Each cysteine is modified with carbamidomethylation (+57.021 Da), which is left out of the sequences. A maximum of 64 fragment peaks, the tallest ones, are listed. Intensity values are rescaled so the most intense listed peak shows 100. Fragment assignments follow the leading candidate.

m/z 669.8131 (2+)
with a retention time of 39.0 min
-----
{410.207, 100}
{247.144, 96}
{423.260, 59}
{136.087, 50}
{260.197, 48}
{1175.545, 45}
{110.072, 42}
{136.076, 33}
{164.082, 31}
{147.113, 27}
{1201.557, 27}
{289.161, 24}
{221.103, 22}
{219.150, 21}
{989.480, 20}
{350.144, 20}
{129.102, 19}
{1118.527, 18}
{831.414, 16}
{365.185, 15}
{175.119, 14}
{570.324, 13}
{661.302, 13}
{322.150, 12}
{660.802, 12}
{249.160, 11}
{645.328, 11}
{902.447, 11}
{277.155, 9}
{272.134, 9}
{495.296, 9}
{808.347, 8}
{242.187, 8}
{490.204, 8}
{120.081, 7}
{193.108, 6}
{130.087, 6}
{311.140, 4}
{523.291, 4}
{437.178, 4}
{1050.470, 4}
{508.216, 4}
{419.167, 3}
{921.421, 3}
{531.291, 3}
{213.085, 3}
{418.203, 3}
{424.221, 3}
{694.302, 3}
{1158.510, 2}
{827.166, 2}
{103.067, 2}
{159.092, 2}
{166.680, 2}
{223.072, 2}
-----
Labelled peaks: imm H at 110.072, a1 at 136.087, imm W at 159.092, b1 at 164.082, y1 at 175.119, a2 at 193.108, b2 at 221.103, y2-17 at 272.134, y2 at 289.161, a3 at 322.150, b3 at 350.144, y3 at 418.203, b4-18 at 419.167, b4 at 437.178, b5-18 at 490.204, b5 at 508.216, y4 at 531.291, y5 at 645.328, p-18^2 at 660.802, p-17^2 at 661.302, b6 at 694.302, y6 at 831.414, y7 at 902.447, b8 at 921.421, y8 at 989.480, b9 at 1050.470, y9 at 1118.527, y10-17 at 1158.510, y10 at 1175.545
Best candidate: [+26.0157]-HGESAWNLENR (confidence 0.80); something unlisted (confidence 0.20)

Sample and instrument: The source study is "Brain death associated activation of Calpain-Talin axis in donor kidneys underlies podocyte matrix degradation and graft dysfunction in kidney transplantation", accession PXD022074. Species of origin: Homo sapiens. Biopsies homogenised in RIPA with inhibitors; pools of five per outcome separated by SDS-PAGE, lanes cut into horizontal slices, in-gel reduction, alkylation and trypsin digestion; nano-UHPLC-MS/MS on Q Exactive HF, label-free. Sample details: run type: fraction series; material: kidney cortex biopsy, pooled; fraction: gel slice 18. Proteolysis was carried out with trypsin. Note that the instrument was Q Exactive HF.